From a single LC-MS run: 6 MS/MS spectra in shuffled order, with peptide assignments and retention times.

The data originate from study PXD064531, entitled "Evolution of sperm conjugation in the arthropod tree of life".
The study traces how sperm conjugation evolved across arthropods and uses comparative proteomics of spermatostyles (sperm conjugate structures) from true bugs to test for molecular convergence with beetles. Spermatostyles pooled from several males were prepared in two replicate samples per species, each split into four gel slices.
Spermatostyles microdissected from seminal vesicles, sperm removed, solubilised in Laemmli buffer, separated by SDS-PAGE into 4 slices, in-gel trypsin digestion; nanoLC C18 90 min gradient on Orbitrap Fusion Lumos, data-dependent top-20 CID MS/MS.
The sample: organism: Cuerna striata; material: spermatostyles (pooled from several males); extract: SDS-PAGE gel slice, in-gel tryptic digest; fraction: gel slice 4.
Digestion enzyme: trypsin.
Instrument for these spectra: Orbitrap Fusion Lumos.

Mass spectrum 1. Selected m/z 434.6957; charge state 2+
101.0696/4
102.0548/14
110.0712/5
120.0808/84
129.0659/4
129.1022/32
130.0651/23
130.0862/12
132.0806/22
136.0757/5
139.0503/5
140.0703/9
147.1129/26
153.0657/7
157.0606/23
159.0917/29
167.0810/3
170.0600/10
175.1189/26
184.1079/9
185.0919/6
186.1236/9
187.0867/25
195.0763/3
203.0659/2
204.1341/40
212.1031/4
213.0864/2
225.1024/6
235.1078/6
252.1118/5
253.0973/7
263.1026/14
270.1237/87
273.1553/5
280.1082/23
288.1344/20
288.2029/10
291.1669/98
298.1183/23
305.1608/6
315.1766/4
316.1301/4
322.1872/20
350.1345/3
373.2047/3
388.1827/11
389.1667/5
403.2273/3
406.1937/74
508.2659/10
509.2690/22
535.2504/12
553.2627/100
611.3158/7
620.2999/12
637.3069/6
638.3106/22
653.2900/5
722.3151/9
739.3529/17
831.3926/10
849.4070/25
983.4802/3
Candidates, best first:
#1 EWFDSGK [secure]
Ions assigned:
553.2627,y5
291.1669,y3
120.0808,imm. F
406.1937,y4
204.1341,y2
129.1022,y1-H2O
159.0917,imm. W
147.1129,y1
298.1183,b2-H2O
288.1344,a2
102.0548,a1
263.1026,int. FD
130.0862,y1-NH3
535.2504,y5-H2O
388.1827,y4-H2O
186.1236,y2-H2O
722.3151,y6-NH3
235.1078,int. FD-CO
273.1553,y3-H2O
389.1667,y4-NH3
316.1301,b2
350.1345,int. FDS
203.0659,int. DS
Retention time: 56.9 min

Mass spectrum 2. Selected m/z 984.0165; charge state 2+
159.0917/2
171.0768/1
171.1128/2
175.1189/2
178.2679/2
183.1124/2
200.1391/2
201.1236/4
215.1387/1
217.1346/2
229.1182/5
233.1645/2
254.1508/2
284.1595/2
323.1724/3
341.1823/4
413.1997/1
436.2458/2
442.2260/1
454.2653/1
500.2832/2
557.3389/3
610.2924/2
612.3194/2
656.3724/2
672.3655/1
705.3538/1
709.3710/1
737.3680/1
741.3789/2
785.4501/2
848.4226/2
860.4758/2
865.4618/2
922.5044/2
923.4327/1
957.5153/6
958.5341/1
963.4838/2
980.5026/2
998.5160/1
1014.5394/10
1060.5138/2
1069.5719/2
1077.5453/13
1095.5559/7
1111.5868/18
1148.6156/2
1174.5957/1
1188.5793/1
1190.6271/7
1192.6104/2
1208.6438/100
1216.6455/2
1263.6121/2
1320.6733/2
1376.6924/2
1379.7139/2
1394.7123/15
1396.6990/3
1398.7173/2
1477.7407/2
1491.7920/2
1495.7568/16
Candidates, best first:
#1 GLTSLTGEPPGPGFGVRPDL [secure]
Ions assigned:
1208.6438,y12
1111.5868,y11
1495.7568,y15
1394.7123,y14
1014.5394,y10
1190.6271,y12-H2O
957.5153,y9
229.1182,y2-H2O
201.1236,int. SL
341.1823,b4-H2O
656.3724,y6
254.1508,b3-H2O
171.1128,b2
500.2832,y4
1477.7407,y15-H2O
183.1124,int. SL-H2O
1376.6924,y14-H2O
741.3789,b8-H2O
215.1387,int. LT
454.2653,b5-H2O
Retention time: 93.9 min

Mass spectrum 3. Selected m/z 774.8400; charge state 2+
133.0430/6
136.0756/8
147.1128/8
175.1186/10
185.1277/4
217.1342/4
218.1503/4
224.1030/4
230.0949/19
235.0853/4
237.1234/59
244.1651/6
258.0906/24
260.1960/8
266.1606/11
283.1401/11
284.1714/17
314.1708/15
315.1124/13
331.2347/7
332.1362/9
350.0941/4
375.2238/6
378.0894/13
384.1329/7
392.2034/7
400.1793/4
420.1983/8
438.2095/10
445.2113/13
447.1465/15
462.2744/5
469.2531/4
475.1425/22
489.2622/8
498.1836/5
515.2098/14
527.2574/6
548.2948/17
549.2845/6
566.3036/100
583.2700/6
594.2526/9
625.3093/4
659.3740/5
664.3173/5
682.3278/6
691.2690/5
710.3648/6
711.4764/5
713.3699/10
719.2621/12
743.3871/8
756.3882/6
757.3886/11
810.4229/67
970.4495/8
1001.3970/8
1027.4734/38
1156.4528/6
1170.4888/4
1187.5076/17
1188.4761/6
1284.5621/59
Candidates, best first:
#1 TYPC[+57.0215]GC[+57.0215]PFPGQHK [secure]
Ions assigned:
566.3036,y5
810.4229,y7
1284.5621,y11
237.1234,a2
1027.4734,y9
258.0906,int. PC[+57.0215]
475.1425,int. PC[+57.0215]GC[+57.0215]
230.0949,int. PC[+57.0215]-CO
284.1714,y2
1187.5076,y10
315.1124,int. PC[+57.0215]G
378.0894,int. C[+57.0215]GC[+57.0215]
719.2621,int. PC[+57.0215]GC[+57.0215]PF
266.1606,y2-H2O
283.1401,int. PGQ
713.3699,y6
594.2526,y10^2+
147.1128,y1
420.1983,int. PGQH
136.0756,imm. Y
970.4495,y8
549.2845,y5-NH3
527.2574,int. PFPGQ
133.0430,imm. C(cam)
664.3173,int. PFPGQH
1170.4888,y10-NH3
469.2531,y4
Retention time: 47.1 min

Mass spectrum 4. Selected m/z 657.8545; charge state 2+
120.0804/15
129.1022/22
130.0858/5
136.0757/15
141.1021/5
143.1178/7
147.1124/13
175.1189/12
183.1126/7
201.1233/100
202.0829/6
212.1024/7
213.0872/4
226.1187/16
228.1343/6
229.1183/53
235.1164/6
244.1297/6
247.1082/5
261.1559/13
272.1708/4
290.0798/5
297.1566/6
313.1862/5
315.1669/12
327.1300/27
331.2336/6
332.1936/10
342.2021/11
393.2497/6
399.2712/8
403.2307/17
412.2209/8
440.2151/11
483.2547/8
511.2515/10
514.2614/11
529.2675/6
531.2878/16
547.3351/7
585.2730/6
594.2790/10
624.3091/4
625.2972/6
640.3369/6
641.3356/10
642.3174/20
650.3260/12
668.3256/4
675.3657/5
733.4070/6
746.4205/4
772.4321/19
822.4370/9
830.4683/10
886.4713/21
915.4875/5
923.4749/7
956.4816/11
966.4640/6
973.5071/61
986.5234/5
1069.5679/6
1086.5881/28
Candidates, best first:
#1 DILSNLQQAANK [secure]
Ions assigned:
201.1233,a2
973.5071,y9
229.1183,b2
1086.5881,y10
129.1022,y1-H2O
886.4713,y8
642.3174,y6-NH3
772.4321,y7
403.2307,y4
531.2878,y5
261.1559,y2
147.1124,y1
315.1669,y3-NH3
956.4816,y9-NH3
514.2614,y5-NH3
342.2021,b3
332.1936,y3
244.1297,y2-NH3
202.0829,int. SN
228.1343,int. NL
1069.5679,y10-NH3
130.0858,y1-NH3
Retention time: 81.5 min

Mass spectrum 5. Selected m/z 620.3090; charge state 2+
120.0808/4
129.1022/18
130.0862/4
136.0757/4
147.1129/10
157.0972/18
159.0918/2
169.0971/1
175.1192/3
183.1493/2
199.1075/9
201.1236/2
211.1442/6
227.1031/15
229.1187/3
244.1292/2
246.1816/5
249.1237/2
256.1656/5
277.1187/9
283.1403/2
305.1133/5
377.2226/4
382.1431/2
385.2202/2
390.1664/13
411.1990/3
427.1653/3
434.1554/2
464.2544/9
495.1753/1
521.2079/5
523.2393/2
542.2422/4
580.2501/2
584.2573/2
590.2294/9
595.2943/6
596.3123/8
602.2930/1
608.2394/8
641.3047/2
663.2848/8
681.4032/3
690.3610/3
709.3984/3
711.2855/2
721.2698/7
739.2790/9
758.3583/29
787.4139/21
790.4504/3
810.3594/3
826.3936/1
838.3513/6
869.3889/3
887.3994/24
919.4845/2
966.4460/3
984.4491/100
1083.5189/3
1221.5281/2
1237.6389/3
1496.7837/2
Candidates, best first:
#1 GVVPEYMSMVK [secure]
Ions assigned:
984.4491,y8
758.3583,y6
887.3994,y7
157.0972,b2
129.1022,a2
227.1031,int. PE
390.1664,int. PEY
147.1129,y1
464.2544,y4
199.1075,int. PE-CO
739.2790,int. PEYMSM
608.2394,int. PEYMS
595.2943,y5
521.2079,int. PEYM
246.1816,y2
256.1656,b3
130.0862,y1-NH3
136.0757,imm. Y
377.2226,y3
966.4460,y8-H2O
1083.5189,y9
869.3889,y7-H2O
382.1431,int. YMS
Retention time: 77.1 min

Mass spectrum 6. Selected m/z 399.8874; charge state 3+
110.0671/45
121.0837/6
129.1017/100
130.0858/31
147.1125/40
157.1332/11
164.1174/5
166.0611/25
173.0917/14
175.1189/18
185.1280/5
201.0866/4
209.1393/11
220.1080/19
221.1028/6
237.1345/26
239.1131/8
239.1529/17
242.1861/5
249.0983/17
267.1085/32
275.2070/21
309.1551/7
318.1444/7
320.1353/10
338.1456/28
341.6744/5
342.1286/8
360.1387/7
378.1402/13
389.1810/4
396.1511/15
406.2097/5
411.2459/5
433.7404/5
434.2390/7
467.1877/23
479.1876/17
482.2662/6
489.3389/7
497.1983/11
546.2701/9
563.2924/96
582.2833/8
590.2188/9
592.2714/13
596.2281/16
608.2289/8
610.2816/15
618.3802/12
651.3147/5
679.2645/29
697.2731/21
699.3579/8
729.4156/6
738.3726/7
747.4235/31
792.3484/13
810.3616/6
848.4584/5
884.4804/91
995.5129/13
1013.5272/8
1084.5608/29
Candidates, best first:
#1 IAEHEETLKK [secure]
Ions assigned:
129.1017,y1-H2O
884.4804,y7
147.1125,y1
130.0858,y1-NH3
747.4235,y6
1084.5608,y9
338.1456,int. AEH
467.1877,int. AEHE
275.2070,y2
396.1511,int. EHE
995.5129,y8-H2O
378.1402,int. EHE-H2O
792.3484,b7-H2O
618.3802,y5
497.1983,int. HEET
157.1332,a2
320.1353,int. AEH-H2O
342.1286,int. EET-H2O
1013.5272,y8
360.1387,int. EET
489.3389,y4
810.3616,b7
729.4156,y6-H2O
433.7404,y7-H2O^2+
185.1280,b2
Retention time: 24.3 min